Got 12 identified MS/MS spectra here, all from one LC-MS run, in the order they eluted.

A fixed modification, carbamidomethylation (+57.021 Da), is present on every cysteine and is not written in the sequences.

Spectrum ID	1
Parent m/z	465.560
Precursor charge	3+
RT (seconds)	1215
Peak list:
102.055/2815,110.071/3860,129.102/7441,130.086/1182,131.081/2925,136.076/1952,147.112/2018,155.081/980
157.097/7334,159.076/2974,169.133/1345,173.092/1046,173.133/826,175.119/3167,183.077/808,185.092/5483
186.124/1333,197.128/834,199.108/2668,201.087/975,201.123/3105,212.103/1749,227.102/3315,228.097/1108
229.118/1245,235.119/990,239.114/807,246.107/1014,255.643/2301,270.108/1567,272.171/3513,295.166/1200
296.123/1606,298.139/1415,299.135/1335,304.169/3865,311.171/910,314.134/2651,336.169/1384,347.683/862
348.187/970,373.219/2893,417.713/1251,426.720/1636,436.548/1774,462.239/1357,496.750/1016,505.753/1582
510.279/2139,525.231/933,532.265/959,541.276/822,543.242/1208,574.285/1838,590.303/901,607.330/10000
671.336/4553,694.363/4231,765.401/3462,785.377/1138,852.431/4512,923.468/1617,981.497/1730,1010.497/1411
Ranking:
  SPEASASASPHTPR (near certain)
Peak annotations:
y1 175.12
y2 272.17
y3 373.22
y4 510.28
y4++ 255.64
y5 607.33
y5++ 304.17
y6 694.36
y6++ 347.68
y7 765.40
y8 852.43
y8++ 426.72
y9 923.47
y9++ 462.24
y10 1010.50
y10++ 505.75
y11++ 541.28
y13+++ 436.55
b2 185.09
b3 314.13
b6 543.24
y5-NH3 590.30
y5-H2O++ 295.17
y8-H2O++ 417.71
y10-H2O++ 496.75
y11-H2O++ 532.27
b3-H2O 296.12
b6-H2O 525.23
a2 157.10
AS-CO internal 131.08
AS internal 159.08
EA-CO internal 173.09
EA-H2O internal 183.08
TP internal 199.11
EA internal 201.09
PE internal 227.10
SAS-H2O internal 228.10
PH internal 235.12
HT internal 239.11
SAS internal 246.11
PEA internal 298.14
immonium E 102.06
immonium H 110.07
Likely also present: VEGKPVNPPESNK, 3+, precursor 465.58. Ions: y1 147.11, b2 229.12, y3 348.19, y5 574.29, y6 671.34, y7 785.38, y9 981.50

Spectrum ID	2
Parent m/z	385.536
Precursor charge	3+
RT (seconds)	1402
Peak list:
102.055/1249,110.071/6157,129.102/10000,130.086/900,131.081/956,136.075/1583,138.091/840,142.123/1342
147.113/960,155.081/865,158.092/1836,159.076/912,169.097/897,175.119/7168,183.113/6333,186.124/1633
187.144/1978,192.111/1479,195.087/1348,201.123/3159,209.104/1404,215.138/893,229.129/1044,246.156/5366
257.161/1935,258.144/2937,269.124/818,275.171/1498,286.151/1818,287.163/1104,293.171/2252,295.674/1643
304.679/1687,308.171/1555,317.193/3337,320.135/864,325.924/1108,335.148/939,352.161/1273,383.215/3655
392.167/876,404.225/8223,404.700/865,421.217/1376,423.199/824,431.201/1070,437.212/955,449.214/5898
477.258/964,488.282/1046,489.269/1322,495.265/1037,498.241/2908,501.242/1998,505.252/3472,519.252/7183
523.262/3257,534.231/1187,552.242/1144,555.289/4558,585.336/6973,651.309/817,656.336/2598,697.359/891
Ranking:
  IGHGGTLDSAAR (near certain)
Peak annotations:
y1 175.12
y2 246.16
y3 317.19
y4 404.23
y5 519.25
b3 308.17
b6 523.26
y1-NH3 158.09
y2-NH3 229.13
y5-H2O 501.24
b6-H2O 505.25
a6 495.27
immonium H 110.07

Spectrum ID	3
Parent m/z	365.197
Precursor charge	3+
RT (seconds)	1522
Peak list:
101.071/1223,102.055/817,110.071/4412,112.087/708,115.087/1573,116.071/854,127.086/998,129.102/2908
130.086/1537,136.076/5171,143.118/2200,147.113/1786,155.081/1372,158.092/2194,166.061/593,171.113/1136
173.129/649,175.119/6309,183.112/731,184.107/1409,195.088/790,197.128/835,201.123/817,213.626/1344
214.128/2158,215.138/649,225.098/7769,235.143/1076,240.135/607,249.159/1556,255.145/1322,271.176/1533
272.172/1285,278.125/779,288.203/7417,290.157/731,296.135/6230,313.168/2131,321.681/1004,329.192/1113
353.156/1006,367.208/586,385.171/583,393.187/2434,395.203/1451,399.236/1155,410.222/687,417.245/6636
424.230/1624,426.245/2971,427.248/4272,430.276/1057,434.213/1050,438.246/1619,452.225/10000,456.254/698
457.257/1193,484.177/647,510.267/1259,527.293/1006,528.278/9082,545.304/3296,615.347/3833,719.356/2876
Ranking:
  SHAVGPQEIR (near certain)
Peak annotations:
y1 175.12
y2 288.20
y3 417.25
y4 545.30
y5++ 321.68
b2 225.10
b3 296.14
b4 395.20
b5 452.23
y1-NH3 158.09
y2-NH3 271.18
y3-H2O 399.24
y4-H2O 527.29
y4-NH3 528.28
y5-NH3++ 313.17
b3-H2O 278.13
b5-H2O 434.21
a4 367.21
a5 424.23
GP-CO internal 127.09
AV-CO internal 143.12
GP internal 155.08
AV internal 171.11
immonium Q 101.07
immonium E 102.06
immonium H 110.07
immonium R-NH3 112.09

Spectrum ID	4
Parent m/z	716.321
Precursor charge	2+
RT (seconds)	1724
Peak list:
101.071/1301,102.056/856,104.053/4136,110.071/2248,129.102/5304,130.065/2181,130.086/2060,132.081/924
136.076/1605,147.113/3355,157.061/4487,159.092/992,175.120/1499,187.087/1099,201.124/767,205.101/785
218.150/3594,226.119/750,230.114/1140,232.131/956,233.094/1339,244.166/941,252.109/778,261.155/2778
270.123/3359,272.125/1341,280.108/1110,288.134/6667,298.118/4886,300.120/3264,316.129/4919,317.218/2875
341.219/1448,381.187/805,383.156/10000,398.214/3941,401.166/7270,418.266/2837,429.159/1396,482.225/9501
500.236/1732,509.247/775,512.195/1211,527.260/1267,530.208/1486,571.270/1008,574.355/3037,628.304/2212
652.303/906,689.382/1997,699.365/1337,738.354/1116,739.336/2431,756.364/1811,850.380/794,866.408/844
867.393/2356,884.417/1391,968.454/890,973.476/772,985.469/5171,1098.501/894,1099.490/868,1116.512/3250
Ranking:
  EWMTQQTEHNK (near certain)
Peak annotations:
y1 147.11
y2 261.16
y3 398.21
y4 527.26
y5 628.30
y6 756.36
y7 884.42
y8 985.47
y9 1116.51
b2 316.13
y1-H2O 129.10
y1-NH3 130.09
y3-NH3 381.19
y4-H2O 509.25
y6-H2O 738.35
y6-NH3 739.34
y7-H2O 866.41
y7-NH3 867.39
y9-H2O 1098.50
y9-NH3 1099.49
b2-H2O 298.12
b3-H2O 429.16
b4-H2O 530.21
a1 102.06
a2 288.13
MT-CO internal 205.10
TQ internal 230.11
MT internal 233.09
HN internal 252.11
immonium Q 101.07
immonium M 104.05
immonium H 110.07
immonium W 159.09

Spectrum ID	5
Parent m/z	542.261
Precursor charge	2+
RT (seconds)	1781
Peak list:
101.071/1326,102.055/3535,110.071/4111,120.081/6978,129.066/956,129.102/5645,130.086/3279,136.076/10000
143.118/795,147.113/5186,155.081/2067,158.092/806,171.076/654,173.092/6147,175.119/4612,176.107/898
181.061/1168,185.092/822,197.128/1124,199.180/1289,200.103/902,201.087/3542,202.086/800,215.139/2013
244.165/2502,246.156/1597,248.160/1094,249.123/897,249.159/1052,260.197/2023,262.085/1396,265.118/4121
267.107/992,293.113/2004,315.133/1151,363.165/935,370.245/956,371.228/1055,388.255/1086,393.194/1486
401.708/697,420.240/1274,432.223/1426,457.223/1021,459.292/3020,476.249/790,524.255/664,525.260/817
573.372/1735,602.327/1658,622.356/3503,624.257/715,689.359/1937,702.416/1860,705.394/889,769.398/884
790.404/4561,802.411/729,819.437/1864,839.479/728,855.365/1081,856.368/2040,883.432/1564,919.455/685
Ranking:
  AENM(ox)YAQIK (near certain)
Peak annotations:
y1 147.11
y2 260.20
y3 388.26
y4 459.29
y5 622.36
y6 769.40
y7 883.43
b2 201.09
b3 315.13
y1-H2O 129.10
y1-NH3 130.09
y3-H2O 370.25
y3-NH3 371.23
y6-CH4SO 705.39
y7-CH4SO 819.44
a2 173.09
YAQ internal 363.17
YAQI internal 476.25
immonium Q 101.07
immonium E 102.06
immonium Y 136.08

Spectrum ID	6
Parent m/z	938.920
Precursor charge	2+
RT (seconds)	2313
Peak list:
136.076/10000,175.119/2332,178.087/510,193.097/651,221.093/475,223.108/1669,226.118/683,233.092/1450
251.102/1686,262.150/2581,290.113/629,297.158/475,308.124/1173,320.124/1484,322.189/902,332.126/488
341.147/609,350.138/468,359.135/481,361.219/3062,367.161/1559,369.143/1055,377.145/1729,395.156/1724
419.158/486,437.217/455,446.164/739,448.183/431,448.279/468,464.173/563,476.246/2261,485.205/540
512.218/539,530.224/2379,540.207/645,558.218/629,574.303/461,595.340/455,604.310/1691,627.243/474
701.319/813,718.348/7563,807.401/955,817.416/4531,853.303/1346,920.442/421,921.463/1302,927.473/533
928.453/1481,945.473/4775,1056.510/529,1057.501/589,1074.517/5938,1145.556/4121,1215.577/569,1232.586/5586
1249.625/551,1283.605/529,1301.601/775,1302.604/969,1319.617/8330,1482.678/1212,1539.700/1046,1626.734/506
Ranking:
  YSSGYSSAEQVNQDVSR (near certain)
Peak annotations:
y1 175.12
y2 262.15
y3 361.22
y4 476.25
y5 604.31
y6 718.35
y7 817.42
y8 945.47
y9 1074.52
y10 1145.56
y11 1232.59
y12 1319.62
y13 1482.68
y14 1539.70
y15 1626.73
b2 251.10
b4 395.16
b5 558.22
y6-NH3 701.32
y8-H2O 927.47
y8-NH3 928.45
y9-H2O 1056.51
y12-H2O 1301.60
b2-H2O 233.09
b3-H2O 320.12
b4-H2O 377.15
b5-H2O 540.21
b6-H2O 627.24
a2 223.11
a4 367.16
a5 530.22
GY-CO internal 193.10
GY internal 221.09
SGY-H2O internal 290.11
SGY internal 308.12
immonium Y 136.08
y12-H2O isotope 1302.60

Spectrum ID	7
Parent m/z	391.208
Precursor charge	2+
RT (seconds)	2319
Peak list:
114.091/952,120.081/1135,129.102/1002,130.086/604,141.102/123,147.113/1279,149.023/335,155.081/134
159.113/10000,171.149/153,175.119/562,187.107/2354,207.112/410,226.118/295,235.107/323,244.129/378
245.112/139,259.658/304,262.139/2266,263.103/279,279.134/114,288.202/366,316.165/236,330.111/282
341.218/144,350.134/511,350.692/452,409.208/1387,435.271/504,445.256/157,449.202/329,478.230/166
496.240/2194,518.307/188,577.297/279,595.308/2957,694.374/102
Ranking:
  SVVSFDK (near certain)
Peak annotations:
y1 147.11
y2 262.14
y3 409.21
y4 496.24
y5 595.31
y6 694.37
b2 187.11
y1-H2O 129.10
y1-NH3 130.09
y2-H2O 244.13
y2-NH3 245.11
y4-H2O 478.23
y5-H2O 577.30
a2 159.11
SF-CO internal 207.11
SF internal 235.11
FD internal 263.10
SFD internal 350.13
VSFD internal 449.20
immonium F 120.08

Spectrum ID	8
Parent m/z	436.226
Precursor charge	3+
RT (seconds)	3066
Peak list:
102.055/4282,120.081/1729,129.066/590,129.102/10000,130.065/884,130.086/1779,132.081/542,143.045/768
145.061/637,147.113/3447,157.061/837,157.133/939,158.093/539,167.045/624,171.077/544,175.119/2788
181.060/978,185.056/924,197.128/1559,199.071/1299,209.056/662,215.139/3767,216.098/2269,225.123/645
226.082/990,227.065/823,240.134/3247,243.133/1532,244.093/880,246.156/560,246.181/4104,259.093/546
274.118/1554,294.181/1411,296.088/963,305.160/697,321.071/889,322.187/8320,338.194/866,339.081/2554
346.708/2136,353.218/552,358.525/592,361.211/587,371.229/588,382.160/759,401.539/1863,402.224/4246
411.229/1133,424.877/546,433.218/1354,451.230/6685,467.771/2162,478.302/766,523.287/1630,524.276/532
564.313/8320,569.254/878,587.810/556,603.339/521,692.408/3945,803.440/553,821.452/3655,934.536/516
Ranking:
  NEEIEKLEFR (near certain)
Peak annotations:
y1 175.12
y2 322.19
y3 451.23
y4 564.31
y5 692.41
y5++ 346.71
y6 821.45
y6++ 411.23
y7 934.54
y7++ 467.77
b2 244.09
y1-NH3 158.09
y2-NH3 305.16
y3-H2O 433.22
y5-NH3++ 338.19
y6-H2O 803.44
y6-H2O++ 402.22
y8-H2O++ 523.29
y9-H2O++ 587.81
b2-H2O 226.08
b2-NH3 227.07
a2 216.10
EI-CO internal 215.14
EI-H2O internal 225.12
EI internal 243.13
EE internal 259.09
IEK-H2O internal 353.22
IEK internal 371.23
immonium E 102.06
immonium F 120.08

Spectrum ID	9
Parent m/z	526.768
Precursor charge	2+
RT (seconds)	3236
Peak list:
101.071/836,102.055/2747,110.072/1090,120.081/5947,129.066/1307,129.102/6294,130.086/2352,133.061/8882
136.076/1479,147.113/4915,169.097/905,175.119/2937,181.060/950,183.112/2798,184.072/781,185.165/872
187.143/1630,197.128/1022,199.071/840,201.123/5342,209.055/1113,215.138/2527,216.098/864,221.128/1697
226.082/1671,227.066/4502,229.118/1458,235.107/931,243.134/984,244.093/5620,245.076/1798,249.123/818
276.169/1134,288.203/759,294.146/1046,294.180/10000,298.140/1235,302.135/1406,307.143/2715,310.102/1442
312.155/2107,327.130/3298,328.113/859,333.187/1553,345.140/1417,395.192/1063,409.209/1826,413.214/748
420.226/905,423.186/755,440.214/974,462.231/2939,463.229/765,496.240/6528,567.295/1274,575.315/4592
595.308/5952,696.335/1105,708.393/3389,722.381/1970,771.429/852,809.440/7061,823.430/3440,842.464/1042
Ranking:
  DQTLVSDFK (near certain)
Peak annotations:
y1 147.11
y2 294.18
y3 409.21
y4 496.24
y5 595.31
y6 708.39
y7 809.44
b2 244.09
b3 345.14
y1-H2O 129.10
y1-NH3 130.09
y2-H2O 276.17
b2-H2O 226.08
b2-NH3 227.07
b3-H2O 327.13
b3-NH3 328.11
b4-H2O 440.21
a2 216.10
TL-CO internal 187.14
TL-H2O internal 197.13
TL internal 215.14
VSD internal 302.14
immonium Q 101.07
immonium F 120.08

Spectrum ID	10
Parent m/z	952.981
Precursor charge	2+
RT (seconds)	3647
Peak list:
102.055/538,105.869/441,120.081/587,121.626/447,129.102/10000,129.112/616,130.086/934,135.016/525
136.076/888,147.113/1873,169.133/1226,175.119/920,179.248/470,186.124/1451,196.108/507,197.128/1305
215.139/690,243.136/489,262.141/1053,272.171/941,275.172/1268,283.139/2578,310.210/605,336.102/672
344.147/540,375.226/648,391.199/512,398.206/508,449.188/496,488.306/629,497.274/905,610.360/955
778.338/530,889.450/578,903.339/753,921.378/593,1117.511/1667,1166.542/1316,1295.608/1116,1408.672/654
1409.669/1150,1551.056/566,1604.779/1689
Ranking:
  DGKPVIEYQEEELLDK (near certain)
Peak annotations:
y1 147.11
y2 262.14
y3 375.23
y4 488.31
y9 1166.54
y10 1295.61
y11 1408.67
y13 1604.78
b4 398.21
b5 497.27
b6 610.36
y1-H2O 129.10
y1-NH3 130.09
b3-H2O 283.14
immonium E 102.06
immonium Y 136.08

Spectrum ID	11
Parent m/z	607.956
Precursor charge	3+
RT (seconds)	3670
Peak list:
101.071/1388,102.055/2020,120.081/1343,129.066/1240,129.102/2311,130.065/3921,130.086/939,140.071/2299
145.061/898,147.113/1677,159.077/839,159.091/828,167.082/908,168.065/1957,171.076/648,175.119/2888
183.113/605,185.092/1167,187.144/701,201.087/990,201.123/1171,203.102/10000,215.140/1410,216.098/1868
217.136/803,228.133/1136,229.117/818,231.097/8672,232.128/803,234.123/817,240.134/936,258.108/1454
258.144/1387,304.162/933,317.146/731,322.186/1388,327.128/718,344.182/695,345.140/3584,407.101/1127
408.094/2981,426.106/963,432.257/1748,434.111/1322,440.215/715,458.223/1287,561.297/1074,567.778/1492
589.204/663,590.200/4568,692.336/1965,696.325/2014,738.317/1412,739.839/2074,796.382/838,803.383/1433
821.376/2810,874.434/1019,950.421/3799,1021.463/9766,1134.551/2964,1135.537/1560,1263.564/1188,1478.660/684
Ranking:
  TEISGAEIAEEMEKER (near certain)
Peak annotations:
y1 175.12
y2 304.16
y3 432.26
y4 561.30
y5 692.34
y6 821.38
y7 950.42
y8 1021.46
y9 1134.55
y9++ 567.78
y10 1263.56
y12++ 696.33
y13 1478.66
y13++ 739.84
y14++ 796.38
b2 231.10
b3 344.18
y6-H2O 803.38
a2 203.10
GA-CO internal 101.07
GA internal 129.07
SG internal 145.06
IS-H2O internal 183.11
AE internal 201.09
IS internal 201.12
SGA internal 216.10
EK-H2O internal 240.13
GAE internal 258.11
EK internal 258.14
SGAE internal 345.14
immonium E 102.06

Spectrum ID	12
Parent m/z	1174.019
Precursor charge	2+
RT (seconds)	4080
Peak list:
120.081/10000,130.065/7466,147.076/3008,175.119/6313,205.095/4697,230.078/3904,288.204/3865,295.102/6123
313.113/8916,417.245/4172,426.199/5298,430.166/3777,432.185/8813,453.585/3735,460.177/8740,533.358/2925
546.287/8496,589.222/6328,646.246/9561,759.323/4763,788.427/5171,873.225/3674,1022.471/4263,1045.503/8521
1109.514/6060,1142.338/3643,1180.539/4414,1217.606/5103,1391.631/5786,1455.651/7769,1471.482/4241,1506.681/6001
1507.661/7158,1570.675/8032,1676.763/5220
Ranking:
  EGSGFEGLDSSTASSM(ox)ELEELR (very likely)
Peak annotations:
y1 175.12
y2 288.20
y3 417.25
y4 546.29
y6 788.43
y8 1022.47
y9 1109.51
y10 1180.54
y13 1455.65
y14 1570.68
y11-CH4SO 1217.61
y14-CH4SO 1506.68
b4-H2O 313.11
b5-H2O 460.18
b6-H2O 589.22
b7-H2O 646.25
b8-H2O 759.32
GF internal 205.10
immonium F 120.08

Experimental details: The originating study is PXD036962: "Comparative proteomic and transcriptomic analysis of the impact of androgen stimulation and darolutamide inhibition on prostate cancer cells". Species: Homo sapiens. Conditions of this sample: strain: VCaP; material: prostate cancer cell line. Peptides were generated by digestion with trypsin. The mass spectrometer used was Q Exactive Plus, with HCD as the fragmentation method.